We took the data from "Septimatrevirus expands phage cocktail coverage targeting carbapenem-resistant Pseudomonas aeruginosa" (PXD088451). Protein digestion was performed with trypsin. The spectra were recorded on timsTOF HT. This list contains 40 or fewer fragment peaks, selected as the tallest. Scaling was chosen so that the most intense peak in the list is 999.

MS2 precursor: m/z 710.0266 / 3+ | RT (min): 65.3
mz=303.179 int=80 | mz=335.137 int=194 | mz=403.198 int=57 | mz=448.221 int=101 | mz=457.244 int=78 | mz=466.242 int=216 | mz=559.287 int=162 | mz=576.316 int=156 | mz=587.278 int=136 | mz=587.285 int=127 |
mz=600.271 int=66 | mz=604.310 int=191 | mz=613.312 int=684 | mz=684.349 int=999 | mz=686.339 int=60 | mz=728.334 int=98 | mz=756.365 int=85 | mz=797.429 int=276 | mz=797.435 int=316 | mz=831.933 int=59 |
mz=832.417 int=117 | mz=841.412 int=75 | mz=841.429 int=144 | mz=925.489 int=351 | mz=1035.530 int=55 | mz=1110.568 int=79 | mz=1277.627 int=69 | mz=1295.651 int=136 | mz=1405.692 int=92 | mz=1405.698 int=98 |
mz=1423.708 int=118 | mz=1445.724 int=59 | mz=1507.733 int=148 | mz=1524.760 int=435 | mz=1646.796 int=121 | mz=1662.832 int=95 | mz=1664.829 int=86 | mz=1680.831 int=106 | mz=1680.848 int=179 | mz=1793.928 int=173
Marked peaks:
303.179 y2+ +QR
466.242 y3+ +Y
613.312 y4+ +F
684.349 y5+ +A
797.429 y6+ +L
925.489 y7+ +Q
1110.568 y9+ +GQ
1295.651 y11+ +AN
1423.708 y12+ +Q
1524.760 y13+ +T
1680.848 y15+ +GV
1793.928 y16+ +I
335.137 b3+ +GNY
448.221 b4+ +I
604.310 b6+ +GV
1662.832 b16+
1507.733 y13-NH3+
831.933 y15-H2O++
832.417 y15-NH3++
587.285 b6-NH3+
576.316 a6+
Peptide matches:
- GNYIGVTQANGQQLAFYQR [0.99]
Mods: none | Elemental formula: C94H142N28O29 | Error: +3.9 ppm | Explained intensity: 71% | Protein match: Uncharacterized protein (A0A6M4B9K2) | Residues: 315-333 | Observed mass: 2127.058 Da